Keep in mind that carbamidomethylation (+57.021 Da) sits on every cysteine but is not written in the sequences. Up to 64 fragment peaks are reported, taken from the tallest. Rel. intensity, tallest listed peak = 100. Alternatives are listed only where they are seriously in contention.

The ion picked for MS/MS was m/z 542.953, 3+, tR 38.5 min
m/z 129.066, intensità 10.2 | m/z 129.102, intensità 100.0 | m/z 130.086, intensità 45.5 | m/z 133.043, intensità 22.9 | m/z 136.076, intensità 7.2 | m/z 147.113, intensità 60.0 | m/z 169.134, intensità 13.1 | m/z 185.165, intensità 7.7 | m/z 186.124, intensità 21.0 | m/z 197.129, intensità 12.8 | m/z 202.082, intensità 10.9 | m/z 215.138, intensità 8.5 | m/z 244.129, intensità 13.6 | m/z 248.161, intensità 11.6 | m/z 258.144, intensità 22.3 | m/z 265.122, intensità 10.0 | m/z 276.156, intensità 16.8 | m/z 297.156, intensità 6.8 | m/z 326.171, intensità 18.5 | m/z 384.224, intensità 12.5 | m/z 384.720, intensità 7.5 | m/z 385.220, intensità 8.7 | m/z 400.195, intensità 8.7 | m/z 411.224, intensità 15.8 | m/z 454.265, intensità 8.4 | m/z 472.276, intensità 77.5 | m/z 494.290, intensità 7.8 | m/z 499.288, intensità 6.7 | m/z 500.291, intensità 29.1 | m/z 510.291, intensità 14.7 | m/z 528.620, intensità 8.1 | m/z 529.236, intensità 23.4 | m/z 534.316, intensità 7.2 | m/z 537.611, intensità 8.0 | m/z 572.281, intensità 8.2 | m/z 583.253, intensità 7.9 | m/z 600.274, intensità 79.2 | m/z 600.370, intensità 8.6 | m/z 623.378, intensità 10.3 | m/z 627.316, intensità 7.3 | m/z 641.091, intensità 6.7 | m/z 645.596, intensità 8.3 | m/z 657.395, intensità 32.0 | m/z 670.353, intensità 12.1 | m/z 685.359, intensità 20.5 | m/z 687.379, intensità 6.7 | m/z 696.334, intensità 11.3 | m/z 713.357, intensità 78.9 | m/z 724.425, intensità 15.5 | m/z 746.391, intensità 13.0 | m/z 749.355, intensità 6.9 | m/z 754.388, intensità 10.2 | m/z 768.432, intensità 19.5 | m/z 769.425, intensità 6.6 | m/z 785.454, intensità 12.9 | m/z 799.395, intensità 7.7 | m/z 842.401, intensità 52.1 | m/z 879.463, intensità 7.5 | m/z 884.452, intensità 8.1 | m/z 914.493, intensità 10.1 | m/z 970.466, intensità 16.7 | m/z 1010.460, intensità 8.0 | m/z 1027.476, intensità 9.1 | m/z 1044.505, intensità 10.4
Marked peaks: y1-H2O 129.102 | y1-NH3 130.086 | y1 147.113 | PV-CO internal 169.134 | GK internal 186.124 | PV internal 197.129 | y2-H2O 258.144 | b4²⁺ 265.122 | y2 276.156 | PVE internal 326.171 | y7-H2O²⁺ 384.224 | y7-NH3²⁺ 384.720 | b3 400.195 | y4-H2O 454.265 | y4 472.276 | b4 529.236 | a5 572.281 | b5-NH3 583.253 | b5 600.274 | y5 600.370 | y6 657.395 | a6 685.359 | b6-NH3 696.334 | b6 713.357 | y7-NH3 768.432 | y7 785.454 | b7 842.401 | y8 914.493 | b8 970.466 | b9-NH3 1010.460 | b9 1027.476
Likeliest peptide: [Carbamyl]-AEREALEQGKPVEK (prob. 90%)
Theoretical neutral mass: 1625.8373 Da
Share of listed intensity explained: 71%
Backbone bonds with an ion: 10 of 13
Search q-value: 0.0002
Taxon: Trichoplusia ni
Precursor neutral mass: 1625.837 Da

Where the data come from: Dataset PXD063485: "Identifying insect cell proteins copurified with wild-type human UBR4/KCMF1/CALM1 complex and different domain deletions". Sampled organism(s): Trichoplusia ni. Sample conditions: strain: High Five cells; material: purified recombinant human UBR4/KCMF1/CALM1 complex with copurified insect proteins; extract: HisTrap affinity and size-exclusion purification. Proteins were subjected to digestion with trypsin. Instrument used: Orbitrap Exploris 480. Fragmentation used: HCD.